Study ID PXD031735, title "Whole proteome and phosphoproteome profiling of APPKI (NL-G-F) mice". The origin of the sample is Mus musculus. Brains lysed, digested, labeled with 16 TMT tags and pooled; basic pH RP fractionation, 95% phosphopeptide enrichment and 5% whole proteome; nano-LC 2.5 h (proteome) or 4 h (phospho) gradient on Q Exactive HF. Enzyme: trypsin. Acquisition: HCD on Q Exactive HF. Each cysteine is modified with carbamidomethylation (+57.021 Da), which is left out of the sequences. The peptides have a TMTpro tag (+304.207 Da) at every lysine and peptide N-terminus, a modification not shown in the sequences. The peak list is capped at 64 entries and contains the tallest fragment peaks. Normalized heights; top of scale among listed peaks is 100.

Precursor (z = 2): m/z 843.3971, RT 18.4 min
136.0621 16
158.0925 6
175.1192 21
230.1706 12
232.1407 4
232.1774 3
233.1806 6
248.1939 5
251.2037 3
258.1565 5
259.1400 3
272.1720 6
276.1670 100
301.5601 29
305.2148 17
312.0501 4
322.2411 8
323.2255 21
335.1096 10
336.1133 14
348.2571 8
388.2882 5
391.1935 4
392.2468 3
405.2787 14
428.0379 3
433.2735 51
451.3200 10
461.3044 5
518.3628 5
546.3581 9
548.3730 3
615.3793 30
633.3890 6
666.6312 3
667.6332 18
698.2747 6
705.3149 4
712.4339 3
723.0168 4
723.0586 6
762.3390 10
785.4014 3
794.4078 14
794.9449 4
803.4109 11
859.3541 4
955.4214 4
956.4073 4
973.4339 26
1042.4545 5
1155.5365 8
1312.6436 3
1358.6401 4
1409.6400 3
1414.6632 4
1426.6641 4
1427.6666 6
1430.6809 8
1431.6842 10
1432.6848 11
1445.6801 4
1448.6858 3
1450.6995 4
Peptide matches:
#1 QLS[Phospho]PNGGQEDTR (prob. 0.99)
Modified residues: phosphorylation on S3 | Theoretical neutral mass: 1684.7742 Da | Bonds covered: 8 of 11 | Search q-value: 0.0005 | Organism: Mus musculus | Neutral mass: 1684.780 Da | Order not fixed by the main ion series: P4-N5, G7-E9
Ion assignments: 158.09 -> y1-NH3; 175.12 -> y1; 258.16 -> y2-H2O; 259.14 -> y2-NH3; 276.17 -> y2; 305.21 -> tag ion; 391.19 -> y3; 405.28 -> a1; 433.27 -> b1; 518.36 -> a2; 546.36 -> b2; 615.38 -> b3-H3PO4; 705.31 -> y6; 712.43 -> b4-H3PO4; 762.34 -> y7; 794.41 -> precursor-H3PO4++; 859.35 -> y8-NH3; 955.42 -> y9-H2O; 956.41 -> y9-NH3; 973.43 -> y9; 1042.45 -> y10-H3PO4; 1155.54 -> y11-H3PO4; 1312.64 -> b10-H3PO4